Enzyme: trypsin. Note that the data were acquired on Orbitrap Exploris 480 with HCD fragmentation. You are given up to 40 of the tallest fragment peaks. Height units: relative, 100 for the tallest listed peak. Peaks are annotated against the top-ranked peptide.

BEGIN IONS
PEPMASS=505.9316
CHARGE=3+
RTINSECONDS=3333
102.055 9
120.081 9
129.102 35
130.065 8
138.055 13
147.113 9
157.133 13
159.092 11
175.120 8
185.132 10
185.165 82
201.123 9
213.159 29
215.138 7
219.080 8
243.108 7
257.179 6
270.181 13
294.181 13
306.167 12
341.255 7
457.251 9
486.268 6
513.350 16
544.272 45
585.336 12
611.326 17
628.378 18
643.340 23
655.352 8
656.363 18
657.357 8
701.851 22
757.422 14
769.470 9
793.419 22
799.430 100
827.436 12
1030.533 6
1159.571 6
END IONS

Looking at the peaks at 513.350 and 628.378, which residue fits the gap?
The gap comes to 115.028. The residue that fits is aspartate (D), residue mass 115.027.

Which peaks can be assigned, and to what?
147.113 = y1 +K | 513.350 = y4 +IRP | 257.179 = y4(2+) | 628.378 = y5 +D | 757.422 = y6 +E | 1030.533 = y8 +SW | 1159.571 = y9 +E | 701.851 = y11(2+) +DK | 129.102 = y1-18 | 201.123 = a2 | 102.055 = E immonium | 159.092 = W immonium

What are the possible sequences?
1) IDKESWEDIRPK, probability 99%
Another precursor seems to contribute: VIGVVPNDAK (2+), giving 213.159 = b2 | 270.181 = b3 | 544.272 = y5 | 643.340 = y6 | 799.430 = y8